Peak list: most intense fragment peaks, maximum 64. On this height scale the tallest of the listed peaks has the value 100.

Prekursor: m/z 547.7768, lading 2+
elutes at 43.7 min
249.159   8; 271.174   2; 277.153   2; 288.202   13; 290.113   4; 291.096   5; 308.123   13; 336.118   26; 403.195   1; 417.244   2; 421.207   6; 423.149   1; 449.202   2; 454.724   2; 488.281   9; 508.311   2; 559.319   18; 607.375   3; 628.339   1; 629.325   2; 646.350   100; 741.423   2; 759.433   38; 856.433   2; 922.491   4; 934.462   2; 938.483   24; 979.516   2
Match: N(+0.98)GYISAAELR (99%)
Theoretical neutral mass: 1093.5404 Da | Intensity explained: 85% | Backbone bonds with an ion: 8 of 9 | Precursor neutral mass: 1093.539 Da
Annotated peaks: 646.350 -> y6; 759.433 -> y7; 336.118 -> b3; 559.319 -> y5; 308.123 -> a3; 288.202 -> y2; 488.281 -> y4; 249.159 -> internal YI-CO; 421.207 -> a4; 922.491 -> y8; 417.244 -> y3; 277.153 -> internal YI; 271.174 -> y2-NH3; 629.325 -> y6-NH3; 449.202 -> b4; 741.423 -> y7-H2O; 979.516 -> y9; 628.339 -> y6-H2O

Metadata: The sample was obtained from Homo sapiens. Sample conditions: strain: BT-474; material: cultured breast cancer cells; extract: full proteome, hydrophilic strong anion exchange fractionation; fraction: 17. Precursor fragmentation: HCD.